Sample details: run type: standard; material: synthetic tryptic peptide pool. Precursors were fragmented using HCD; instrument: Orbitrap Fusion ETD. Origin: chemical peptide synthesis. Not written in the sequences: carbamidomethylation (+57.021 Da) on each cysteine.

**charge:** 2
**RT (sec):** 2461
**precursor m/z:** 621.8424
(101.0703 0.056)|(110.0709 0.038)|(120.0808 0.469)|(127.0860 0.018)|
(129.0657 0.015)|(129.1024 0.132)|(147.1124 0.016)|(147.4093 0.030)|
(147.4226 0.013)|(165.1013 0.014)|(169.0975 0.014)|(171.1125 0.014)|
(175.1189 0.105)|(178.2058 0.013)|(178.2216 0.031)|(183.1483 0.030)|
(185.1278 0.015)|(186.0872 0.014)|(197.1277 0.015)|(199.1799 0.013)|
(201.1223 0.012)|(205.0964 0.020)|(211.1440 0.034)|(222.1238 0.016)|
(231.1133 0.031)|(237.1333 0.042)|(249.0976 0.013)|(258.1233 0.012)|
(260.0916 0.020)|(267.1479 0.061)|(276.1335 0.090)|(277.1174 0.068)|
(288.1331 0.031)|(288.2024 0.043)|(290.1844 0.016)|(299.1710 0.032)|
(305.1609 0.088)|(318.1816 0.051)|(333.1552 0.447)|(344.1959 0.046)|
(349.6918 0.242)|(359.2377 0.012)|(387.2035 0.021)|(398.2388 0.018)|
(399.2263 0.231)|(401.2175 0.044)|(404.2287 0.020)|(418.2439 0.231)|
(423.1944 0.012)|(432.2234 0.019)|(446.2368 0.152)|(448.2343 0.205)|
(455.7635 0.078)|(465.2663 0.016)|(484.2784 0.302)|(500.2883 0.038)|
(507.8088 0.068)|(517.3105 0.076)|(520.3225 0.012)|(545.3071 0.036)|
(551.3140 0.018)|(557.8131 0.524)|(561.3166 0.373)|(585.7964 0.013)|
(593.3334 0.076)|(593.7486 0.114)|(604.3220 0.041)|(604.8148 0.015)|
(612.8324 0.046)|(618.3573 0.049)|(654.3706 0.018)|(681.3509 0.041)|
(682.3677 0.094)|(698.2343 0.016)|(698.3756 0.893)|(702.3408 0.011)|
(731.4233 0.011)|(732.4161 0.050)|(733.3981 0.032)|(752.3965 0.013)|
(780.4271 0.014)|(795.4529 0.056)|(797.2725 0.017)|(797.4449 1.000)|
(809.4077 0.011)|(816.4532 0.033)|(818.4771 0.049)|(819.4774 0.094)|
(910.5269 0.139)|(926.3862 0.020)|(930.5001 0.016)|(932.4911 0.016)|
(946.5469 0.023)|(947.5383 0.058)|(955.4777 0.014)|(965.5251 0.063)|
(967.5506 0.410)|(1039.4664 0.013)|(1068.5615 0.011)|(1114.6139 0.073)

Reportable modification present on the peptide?
Nope.

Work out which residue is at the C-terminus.
Arginine, R.

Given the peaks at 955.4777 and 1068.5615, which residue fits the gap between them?
Measured gap 113.0838 versus residue mass 113.0841: a match to leucine or isoleucine (L/I).

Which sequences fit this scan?
GAFGIVHLCLR
Probability correct: 0.99

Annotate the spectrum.
797.4449 [y6], 698.3756 [y5], 557.8131 [y9 2+], 120.0808 [imm F], 333.1552 [b4], 967.5506 [y8], 561.3166 [y4], 484.2784 [y8 2+], 349.6918 [y5 2+], 399.2263 [y6 2+], 418.2439 [a5], 448.2343 [y3], 446.2368 [b5], 910.5269 [y7], 175.1189 [y1], 682.3677 [b7], 276.1335 [b3], 305.1609 [a4], 455.7635 [y7 2+], 593.3334 [y10 2+], 1114.6139 [y9], 795.4529 [b8], 101.0703 [a2], 318.1816 [int. FGI], 612.8324 [p-H2O 2+], 288.2024 [y2], 237.1333 [int. VH], 681.3509 [y5-NH3], 110.0709 [imm H], 545.3071 [b6], 387.2035 [int. LCL], 205.0964 [int. FG], 654.3706 [a7], 129.0657 [b2], 955.4777 [b9], 171.1125 [int. GI], 258.1233 [b3-H2O], 1068.5615 [b10]
Probable second peptide in the scan: FFQSLTSALAR (2+), giving 359.2377 [y3], 517.3105 [y5], 618.3573 [y6], 818.4771 [y8]